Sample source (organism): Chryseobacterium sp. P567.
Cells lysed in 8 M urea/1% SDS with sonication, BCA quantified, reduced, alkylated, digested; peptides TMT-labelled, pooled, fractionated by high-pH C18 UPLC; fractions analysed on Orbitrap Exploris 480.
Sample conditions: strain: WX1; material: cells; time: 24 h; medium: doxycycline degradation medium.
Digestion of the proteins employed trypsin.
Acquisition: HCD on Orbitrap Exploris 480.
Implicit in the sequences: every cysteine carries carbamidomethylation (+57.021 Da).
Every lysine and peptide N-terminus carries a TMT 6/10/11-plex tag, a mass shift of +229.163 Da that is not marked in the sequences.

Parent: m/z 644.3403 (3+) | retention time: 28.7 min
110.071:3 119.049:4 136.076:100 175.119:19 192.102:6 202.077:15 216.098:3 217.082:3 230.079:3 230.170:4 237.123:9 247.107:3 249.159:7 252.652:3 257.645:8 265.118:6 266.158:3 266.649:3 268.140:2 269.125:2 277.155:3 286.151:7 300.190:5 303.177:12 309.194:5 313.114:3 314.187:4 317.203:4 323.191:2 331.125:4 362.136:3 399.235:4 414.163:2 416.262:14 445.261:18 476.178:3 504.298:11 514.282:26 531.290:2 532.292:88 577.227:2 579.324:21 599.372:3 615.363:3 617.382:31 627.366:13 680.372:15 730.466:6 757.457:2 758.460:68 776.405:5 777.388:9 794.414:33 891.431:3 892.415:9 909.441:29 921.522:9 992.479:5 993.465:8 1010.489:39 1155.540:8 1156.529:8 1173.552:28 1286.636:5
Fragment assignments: 175.12 is y1, 303.18 is y2, 416.26 is y3, 579.32 is y4, 680.37 is y5, 794.41 is y6, 909.44 is y7, 1010.49 is y8, 1173.55 is y9, 1286.64 is y10, 317.20 is b1, 445.26 is b2, 532.29 is b3, 758.46 is b5, 921.52 is b6, 286.15 is y2-NH3, 399.24 is y3-NH3, 776.41 is y6-H2O, 777.39 is y6-NH3, 891.43 is y7-H2O, 892.42 is y7-NH3, 992.48 is y8-H2O, 993.47 is y8-NH3, 1155.54 is y9-H2O, 1156.53 is y9-NH3, 514.28 is b3-H2O, 627.37 is b4-H2O, 504.30 is a3, 730.47 is a5, 216.10 is internal QS, 217.08 is internal TD, 230.08 is internal DN, 237.12 is internal YT-CO, 247.11 is internal YT-H2O, 249.16 is internal IY-CO, 265.12 is internal YT, 277.16 is internal IY, 313.11 is internal TDN-H2O, 331.13 is internal TDN, 136.08 is imm(Y), 230.17 is tag ion
Rank 1: SQSIIYTDNTYIQR (0.99)
Intensity explained: 85%
Measured neutral mass: 1929.999 Da